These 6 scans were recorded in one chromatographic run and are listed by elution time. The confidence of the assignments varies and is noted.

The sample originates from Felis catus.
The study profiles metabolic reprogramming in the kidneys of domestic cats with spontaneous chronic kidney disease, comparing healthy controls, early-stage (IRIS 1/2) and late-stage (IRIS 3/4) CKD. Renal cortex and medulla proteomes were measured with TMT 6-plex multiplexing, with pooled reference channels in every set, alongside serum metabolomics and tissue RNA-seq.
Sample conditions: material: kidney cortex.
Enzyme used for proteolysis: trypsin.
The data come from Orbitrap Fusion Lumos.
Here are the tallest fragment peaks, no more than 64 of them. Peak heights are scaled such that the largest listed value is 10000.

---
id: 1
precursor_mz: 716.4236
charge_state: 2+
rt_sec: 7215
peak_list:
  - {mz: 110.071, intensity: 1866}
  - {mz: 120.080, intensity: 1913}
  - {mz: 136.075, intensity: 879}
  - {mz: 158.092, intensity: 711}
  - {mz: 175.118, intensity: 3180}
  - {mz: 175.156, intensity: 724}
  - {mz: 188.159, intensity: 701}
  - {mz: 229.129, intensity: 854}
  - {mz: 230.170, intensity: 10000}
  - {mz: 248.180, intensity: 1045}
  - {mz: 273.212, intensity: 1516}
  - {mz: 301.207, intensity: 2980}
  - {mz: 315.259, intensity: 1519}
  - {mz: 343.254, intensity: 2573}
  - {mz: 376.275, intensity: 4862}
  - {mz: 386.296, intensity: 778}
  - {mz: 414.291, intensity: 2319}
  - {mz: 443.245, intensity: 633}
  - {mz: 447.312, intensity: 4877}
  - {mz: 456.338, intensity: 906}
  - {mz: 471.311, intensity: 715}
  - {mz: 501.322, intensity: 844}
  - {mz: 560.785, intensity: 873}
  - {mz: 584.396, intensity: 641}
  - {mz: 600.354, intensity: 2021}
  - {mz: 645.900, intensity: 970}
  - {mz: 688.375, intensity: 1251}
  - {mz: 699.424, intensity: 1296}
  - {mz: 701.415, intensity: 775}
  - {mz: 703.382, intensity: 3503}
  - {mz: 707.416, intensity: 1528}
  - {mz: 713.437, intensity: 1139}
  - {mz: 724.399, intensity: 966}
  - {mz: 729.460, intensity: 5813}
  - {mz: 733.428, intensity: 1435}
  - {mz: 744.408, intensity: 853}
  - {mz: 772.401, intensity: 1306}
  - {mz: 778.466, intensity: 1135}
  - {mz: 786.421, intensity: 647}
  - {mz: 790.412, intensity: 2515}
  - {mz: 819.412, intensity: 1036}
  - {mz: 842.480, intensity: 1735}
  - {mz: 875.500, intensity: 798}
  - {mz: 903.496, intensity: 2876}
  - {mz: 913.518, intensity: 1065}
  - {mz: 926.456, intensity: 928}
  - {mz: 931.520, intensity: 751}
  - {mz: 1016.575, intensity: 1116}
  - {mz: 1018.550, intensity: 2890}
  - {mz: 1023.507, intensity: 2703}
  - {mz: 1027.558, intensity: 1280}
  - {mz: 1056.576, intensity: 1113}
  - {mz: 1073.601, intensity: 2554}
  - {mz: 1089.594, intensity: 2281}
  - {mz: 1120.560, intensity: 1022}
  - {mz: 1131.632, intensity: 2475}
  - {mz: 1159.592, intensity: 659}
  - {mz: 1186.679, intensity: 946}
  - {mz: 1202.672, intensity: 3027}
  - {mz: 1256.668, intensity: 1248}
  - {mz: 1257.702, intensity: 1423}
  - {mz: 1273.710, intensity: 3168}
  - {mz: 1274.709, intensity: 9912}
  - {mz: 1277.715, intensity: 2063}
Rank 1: [+229.1629]-ALSSDSILGLAR, high
Protein match: A-kinase anchor protein 2 C-terminal domain-containing protein (MISP, A0ABI8A4P2)
Peak annotations: y1-NH3 (158.092), y1 (175.118), y2-NH3 (229.129), whole tag (230.170), a1 (273.212), b1 (301.207), a2 (386.296), b2 (414.291), b3 (501.322), b5 (703.382), parent-H2O²⁺ (707.416), y7 (729.460), b6-H2O (772.401), b6 (790.412), a7 (875.500), b7 (903.496), y9 (931.520), b8 (1016.575), y10 (1018.550), b9 (1073.601), y11 (1131.632), b10 (1186.679)

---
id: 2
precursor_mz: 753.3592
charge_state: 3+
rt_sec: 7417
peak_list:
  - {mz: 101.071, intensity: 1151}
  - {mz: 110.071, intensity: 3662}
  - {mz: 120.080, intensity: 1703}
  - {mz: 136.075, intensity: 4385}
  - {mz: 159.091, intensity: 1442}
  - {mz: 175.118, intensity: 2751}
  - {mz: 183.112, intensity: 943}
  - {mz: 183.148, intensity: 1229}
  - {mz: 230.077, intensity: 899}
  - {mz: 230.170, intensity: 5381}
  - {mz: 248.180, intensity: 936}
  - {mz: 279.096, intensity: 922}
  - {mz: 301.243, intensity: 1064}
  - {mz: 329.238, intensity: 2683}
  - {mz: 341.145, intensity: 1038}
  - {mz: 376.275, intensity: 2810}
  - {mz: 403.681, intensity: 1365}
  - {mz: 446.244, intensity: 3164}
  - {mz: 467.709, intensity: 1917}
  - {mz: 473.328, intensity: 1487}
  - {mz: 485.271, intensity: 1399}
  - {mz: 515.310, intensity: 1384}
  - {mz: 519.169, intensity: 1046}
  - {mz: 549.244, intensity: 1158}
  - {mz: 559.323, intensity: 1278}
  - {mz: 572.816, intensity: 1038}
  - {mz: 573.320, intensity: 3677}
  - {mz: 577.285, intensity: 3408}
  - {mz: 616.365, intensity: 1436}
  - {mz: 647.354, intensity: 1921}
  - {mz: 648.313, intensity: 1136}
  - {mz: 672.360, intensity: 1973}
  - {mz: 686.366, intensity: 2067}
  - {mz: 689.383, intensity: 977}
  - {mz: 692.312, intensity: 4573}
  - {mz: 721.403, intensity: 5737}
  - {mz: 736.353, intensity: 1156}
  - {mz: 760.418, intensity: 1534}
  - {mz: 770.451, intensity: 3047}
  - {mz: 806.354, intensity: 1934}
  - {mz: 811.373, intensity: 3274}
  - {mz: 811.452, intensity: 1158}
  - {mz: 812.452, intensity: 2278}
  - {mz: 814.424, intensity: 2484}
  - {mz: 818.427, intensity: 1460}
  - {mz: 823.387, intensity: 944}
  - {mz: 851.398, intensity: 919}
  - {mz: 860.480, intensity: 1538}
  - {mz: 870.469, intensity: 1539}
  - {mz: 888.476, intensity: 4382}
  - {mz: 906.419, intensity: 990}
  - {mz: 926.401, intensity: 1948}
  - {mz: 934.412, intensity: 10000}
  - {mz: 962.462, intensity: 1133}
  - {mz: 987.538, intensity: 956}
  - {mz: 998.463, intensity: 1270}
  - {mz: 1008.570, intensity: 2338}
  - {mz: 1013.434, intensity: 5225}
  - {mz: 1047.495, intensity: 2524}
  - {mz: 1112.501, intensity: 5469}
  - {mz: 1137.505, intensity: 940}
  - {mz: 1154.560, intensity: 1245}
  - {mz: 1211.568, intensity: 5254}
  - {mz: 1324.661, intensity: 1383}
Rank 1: [+229.1629]-TDMDNQIVVSDYVQMDR, high
Protein match: T-complex protein 1 subunit delta (CCT4, A0ABI7VRY6)
Peak annotations: immonium Q (101.071), immonium Y (136.075), y1 (175.118), internal DN (230.077), whole tag (230.170), internal DY (279.096), b2 (446.244), y4 (549.244), b3 (577.285), y5 (648.313), b4 (692.312), b5 (806.354), y6 (811.373), a6 (906.419), y7 (926.401), b6 (934.412), y8 (1013.434), b7 (1047.495), y9 (1112.501), y10 (1211.568), y11 (1324.661)

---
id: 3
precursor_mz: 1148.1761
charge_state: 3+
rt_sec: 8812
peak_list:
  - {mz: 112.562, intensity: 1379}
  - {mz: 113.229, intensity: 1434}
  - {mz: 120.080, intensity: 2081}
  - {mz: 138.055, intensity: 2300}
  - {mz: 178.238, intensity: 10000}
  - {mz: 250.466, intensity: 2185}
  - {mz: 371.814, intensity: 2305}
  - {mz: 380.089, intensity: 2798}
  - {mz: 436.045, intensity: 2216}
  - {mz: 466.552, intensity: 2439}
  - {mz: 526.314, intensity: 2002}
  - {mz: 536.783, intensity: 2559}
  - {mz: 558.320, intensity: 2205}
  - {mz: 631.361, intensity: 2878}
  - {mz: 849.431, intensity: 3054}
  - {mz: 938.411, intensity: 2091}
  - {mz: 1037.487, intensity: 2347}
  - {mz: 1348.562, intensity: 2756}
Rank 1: [+229.1629]-VSQSMSMGSDFDVFAYITNNTSEEHTC[+57.0215]R, low
Peak annotations: immonium F (120.080), b3-H2O (526.314), b4 (631.361), b6 (849.431), b8 (1037.487), y11 (1348.562)

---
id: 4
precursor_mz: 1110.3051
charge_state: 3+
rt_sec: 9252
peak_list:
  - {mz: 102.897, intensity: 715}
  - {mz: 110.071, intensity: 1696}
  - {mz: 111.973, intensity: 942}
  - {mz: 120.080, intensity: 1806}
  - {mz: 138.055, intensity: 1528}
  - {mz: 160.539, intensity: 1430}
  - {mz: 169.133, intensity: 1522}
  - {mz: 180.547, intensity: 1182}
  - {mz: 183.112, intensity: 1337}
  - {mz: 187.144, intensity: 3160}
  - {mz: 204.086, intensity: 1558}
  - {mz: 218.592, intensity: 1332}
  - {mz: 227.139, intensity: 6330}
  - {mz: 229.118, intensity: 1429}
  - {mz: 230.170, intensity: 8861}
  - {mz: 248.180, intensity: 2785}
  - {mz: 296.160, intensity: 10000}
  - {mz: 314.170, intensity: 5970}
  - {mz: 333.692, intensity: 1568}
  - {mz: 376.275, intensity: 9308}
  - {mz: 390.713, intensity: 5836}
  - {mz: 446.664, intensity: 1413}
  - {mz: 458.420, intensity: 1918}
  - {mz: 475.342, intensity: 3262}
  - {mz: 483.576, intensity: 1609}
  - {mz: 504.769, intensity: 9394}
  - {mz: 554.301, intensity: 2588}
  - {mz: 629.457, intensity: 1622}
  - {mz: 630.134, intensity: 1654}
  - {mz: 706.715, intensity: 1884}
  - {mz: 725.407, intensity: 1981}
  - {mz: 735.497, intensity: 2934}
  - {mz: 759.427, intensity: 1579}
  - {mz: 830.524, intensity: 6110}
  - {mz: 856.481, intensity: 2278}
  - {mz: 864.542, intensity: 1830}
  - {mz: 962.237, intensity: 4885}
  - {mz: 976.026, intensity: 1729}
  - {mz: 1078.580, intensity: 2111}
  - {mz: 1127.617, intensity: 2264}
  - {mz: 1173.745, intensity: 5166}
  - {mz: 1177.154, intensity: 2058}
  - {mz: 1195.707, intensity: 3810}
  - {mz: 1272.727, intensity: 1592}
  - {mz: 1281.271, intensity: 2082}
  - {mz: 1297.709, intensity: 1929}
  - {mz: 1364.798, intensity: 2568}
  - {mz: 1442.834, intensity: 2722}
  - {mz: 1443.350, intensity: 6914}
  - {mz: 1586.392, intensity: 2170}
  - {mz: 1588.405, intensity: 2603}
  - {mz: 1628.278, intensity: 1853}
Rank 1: [+42.0106]-ALSMPLNGLK[+229.1629]EEDK[+229.1629]EPVIELFVK[+229.1629], fairly high
Protein match: Chloride intracellular channel protein (CLIC4, A0ABI8AD37)
Peak annotations: immonium F (120.080), b2 (227.139), whole tag (230.170), b3-H2O (296.160), b3 (314.170), y1 (376.275), y2 (475.342), y4 (735.497), y10²⁺ (830.524), y5 (864.542), b15²⁺ (1078.580), y8 (1173.745), y14²⁺ (1195.707), b19²⁺ (1297.709)

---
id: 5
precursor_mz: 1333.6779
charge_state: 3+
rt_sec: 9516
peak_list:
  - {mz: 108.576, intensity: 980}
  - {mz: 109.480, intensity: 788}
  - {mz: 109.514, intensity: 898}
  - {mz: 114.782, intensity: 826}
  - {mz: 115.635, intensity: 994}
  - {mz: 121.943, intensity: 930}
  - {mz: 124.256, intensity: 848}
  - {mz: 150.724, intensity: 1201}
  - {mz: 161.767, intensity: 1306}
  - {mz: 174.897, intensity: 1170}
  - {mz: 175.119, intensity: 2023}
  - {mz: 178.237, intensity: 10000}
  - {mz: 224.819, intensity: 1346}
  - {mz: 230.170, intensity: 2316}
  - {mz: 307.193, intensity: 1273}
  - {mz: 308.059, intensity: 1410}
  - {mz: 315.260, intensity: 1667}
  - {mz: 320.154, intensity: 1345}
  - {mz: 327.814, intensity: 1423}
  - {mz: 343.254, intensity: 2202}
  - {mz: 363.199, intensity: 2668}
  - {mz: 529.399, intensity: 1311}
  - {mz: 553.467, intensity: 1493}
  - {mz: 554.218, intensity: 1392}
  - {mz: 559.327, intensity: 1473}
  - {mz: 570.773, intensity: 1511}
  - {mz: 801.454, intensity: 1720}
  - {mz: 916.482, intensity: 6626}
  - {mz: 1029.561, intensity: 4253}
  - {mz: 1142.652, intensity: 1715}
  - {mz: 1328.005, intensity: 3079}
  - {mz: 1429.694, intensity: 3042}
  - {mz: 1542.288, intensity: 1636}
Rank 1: [+229.1629]-LSELEDLLPSRPEVPNIIGDTEEVELQEFDSTR, fairly high
Protein match: DnaJ heat shock protein family (Hsp40) member A2 (DNAJA2, A0ABI7W6J3)
Peak annotations: y1 (175.119), whole tag (230.170), a1 (315.260), b1 (343.254), y3 (363.199), b3 (559.327), b5 (801.454), b6 (916.482), b7 (1029.561), b8 (1142.652), parent-NH3³⁺ (1328.005), y27²⁺ (1542.288)

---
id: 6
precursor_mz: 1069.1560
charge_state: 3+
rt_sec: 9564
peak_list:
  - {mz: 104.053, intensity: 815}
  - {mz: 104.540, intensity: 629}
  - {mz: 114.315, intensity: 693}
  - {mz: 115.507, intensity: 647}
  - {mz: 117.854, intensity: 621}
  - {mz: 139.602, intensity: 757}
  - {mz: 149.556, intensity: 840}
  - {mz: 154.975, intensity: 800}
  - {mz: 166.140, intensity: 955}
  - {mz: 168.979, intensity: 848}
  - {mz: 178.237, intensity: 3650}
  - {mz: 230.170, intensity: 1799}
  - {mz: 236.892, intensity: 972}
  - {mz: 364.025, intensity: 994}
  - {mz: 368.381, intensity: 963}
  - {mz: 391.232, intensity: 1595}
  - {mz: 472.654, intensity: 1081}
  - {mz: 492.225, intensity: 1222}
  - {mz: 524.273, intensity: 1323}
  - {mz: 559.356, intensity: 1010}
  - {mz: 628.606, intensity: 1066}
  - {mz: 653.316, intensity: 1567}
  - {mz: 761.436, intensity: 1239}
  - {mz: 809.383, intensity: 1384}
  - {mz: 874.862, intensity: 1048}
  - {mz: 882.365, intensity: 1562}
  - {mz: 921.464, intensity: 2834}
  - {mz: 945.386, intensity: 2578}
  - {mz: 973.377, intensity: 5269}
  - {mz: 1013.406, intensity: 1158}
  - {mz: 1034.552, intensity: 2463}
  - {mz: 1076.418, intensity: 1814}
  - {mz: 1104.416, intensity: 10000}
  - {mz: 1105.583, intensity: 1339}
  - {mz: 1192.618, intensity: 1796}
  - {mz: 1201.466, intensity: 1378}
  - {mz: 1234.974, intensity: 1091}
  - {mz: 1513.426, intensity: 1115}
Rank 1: [+229.1629]-YMEC[+57.0215]C[+57.0215]MPPPVSMAETSAIC[+57.0215]MAATVIR, fairly high
Protein match: 2-hydroxyacyl-CoA lyase (HACL1, A0ABI7ZXF7)
Peak annotations: immonium M (104.053), whole tag (230.170), internal PPPV (391.232), b2 (524.273), y5 (559.356), b3 (653.316), y7 (761.436), y8 (921.464), a5 (945.386), b5 (973.377), y9 (1034.552), a6 (1076.418), b6 (1104.416), y10 (1105.583), y11 (1192.618), b7 (1201.466)